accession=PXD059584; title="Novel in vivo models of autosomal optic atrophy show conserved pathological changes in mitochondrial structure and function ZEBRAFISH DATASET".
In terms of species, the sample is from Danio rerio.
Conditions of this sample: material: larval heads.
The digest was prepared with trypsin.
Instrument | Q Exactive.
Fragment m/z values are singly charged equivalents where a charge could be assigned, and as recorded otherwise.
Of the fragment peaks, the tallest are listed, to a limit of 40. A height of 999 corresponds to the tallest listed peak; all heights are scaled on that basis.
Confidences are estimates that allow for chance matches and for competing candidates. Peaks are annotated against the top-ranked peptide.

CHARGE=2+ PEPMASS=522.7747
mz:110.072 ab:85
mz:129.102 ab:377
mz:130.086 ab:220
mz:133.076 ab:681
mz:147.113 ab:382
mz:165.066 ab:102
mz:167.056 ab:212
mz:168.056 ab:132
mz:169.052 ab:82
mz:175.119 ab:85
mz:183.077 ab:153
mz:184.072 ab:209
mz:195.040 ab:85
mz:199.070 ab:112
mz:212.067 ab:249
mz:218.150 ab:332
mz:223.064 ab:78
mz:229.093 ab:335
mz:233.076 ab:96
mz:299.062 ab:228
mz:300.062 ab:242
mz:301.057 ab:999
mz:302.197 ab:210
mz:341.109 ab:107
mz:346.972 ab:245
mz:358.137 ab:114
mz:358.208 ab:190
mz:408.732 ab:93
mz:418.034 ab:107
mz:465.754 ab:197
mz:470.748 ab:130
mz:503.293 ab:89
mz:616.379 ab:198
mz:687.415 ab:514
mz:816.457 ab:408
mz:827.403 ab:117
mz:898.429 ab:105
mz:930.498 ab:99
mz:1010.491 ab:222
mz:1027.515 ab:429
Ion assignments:
147.113 → y1 +K
218.150 → y2 +A
503.293 → y4 +RE
616.379 → y5 +L
687.415 → y6 +A
816.457 → y7 +E
408.732 → y7++
930.498 → y8 +N
465.754 → y8++
229.093 → b2 +NN
358.137 → b3 +E
827.403 → b7
898.429 → b8 +A
129.102 → y1-H2O
130.086 → y1-NH3
212.067 → b2-NH3
341.109 → b3-NH3
Call: NNEALREAK - firm
Theoretical neutral mass: 1043.5360 Da | Precursor mass error: -1.1 ppm | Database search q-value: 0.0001 | Taxon: Danio rerio